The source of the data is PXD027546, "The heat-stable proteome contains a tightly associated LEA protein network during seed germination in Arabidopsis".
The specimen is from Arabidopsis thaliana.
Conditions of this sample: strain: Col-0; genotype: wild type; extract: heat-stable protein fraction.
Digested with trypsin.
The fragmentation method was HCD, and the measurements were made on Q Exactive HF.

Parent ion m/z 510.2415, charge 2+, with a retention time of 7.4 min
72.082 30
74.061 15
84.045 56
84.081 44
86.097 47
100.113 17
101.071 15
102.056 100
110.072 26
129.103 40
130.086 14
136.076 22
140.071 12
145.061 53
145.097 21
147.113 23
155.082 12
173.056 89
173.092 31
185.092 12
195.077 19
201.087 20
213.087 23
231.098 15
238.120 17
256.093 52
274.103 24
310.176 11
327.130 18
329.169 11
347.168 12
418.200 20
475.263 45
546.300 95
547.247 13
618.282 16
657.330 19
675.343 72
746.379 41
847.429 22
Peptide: (carb)-ETAEAGRDK
Reliability: probable, 90%
Elemental formula: C39H66N14O18; Monoisotopic mass: 1018.4680 Da; Bonds covered: 6 of 8; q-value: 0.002; Observed mass: 1018.468 Da
Fragment annotation:
m/z 147.113: y1
m/z 475.263: y4
m/z 546.300: y5
m/z 675.343: y6
m/z 746.379: y7
m/z 847.429: y8
m/z 173.056: b1
m/z 274.103: b2
m/z 129.103: y1-H2O
m/z 130.086: y1-NH3
m/z 657.330: y6-H2O
m/z 329.169: y6-H2O^2+
m/z 256.093: b2-H2O
m/z 327.130: b3-H2O
m/z 145.061: a1
m/z 145.097: int TA-CO
m/z 155.082: int TA-H2O
m/z 173.092: int TA
m/z 201.087: int AE
m/z 74.061: immonium T
m/z 84.045: immonium E-H2O
m/z 84.081: immonium K-NH3
m/z 102.056: immonium E